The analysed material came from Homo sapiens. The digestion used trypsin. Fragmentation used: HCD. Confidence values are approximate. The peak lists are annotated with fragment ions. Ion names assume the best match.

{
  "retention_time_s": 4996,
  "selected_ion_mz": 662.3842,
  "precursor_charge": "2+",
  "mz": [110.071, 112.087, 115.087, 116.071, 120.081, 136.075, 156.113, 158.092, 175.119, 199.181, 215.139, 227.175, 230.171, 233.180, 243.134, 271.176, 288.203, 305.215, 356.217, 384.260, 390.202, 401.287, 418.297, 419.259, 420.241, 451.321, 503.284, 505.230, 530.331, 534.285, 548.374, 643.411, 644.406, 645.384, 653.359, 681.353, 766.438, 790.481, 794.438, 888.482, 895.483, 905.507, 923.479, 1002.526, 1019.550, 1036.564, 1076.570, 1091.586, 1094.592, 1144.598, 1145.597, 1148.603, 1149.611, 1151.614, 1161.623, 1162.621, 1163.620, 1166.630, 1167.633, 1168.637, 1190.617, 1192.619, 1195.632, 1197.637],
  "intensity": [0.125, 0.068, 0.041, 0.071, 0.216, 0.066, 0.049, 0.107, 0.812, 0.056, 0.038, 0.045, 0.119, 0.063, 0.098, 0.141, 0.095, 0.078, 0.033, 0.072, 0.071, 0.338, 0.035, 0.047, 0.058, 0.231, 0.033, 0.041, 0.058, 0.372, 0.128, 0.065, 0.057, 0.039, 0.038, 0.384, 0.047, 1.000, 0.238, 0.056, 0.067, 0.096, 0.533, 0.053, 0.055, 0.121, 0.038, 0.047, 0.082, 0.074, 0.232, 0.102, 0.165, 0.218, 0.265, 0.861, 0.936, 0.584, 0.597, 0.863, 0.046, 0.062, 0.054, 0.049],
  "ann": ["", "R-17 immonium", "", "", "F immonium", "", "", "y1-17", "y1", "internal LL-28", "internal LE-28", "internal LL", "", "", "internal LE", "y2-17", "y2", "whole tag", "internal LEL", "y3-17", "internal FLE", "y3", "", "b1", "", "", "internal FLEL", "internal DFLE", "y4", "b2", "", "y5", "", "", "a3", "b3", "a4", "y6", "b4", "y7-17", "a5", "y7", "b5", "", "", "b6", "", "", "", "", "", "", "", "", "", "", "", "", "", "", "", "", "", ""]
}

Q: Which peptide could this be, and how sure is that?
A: (tmtpro)-NDFLELLR (prob. 99%)

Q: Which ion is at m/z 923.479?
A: The ion b5 accounts for m/z 923.479: the first 5 residues (NDFLE), charge 1+.

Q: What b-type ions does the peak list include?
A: b1, b2, b3, b4, b5 and b6.

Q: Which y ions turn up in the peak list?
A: y1, y2, y3, y4, y5, y6 and y7.

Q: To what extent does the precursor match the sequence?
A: Using the theoretical m/z of 662.3832, one obtains an error of +1.5 ppm.